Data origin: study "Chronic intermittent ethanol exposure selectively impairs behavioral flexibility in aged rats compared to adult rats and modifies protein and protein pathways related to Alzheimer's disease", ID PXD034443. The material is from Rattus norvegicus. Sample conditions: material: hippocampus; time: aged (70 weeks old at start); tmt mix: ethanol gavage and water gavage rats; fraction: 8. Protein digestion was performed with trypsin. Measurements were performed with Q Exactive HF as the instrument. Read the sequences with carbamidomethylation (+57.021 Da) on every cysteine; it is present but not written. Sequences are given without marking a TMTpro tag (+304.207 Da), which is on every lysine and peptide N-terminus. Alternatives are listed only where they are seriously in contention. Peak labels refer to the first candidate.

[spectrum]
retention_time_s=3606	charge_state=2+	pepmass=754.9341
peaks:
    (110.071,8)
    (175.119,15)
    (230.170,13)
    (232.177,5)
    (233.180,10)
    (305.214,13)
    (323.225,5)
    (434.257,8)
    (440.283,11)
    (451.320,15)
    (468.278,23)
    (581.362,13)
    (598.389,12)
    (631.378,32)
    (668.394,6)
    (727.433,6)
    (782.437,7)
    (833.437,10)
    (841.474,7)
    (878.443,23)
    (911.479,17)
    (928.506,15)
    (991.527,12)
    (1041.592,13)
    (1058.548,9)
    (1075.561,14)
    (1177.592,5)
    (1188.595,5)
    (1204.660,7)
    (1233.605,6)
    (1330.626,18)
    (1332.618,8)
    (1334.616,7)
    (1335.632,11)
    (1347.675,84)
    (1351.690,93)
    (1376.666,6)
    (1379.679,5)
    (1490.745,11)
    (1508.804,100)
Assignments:
y1: 451.320
y2: 598.389
y3: 727.433
y4: 841.474
y5: 928.506
y6: 1041.592
b1: 468.278
b2: 581.362
b3: 668.394
b4: 782.437
b5: 911.479
b6: 1058.548
a1: 440.283
intact tag: 305.214
Best match: YLSNEFK
P(correct): 0.99
Other candidates: none
Modified residues: only the fixed ones
Molecular formula: C58[13C]14H111N11[15N]4O19
Calculated monoisotopic mass: 1507.8532 Da
Error: +0.3 ppm
Intensity explained: 24%
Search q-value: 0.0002
Taxon: Rattus norvegicus
Precursor neutral mass: 1507.854 Da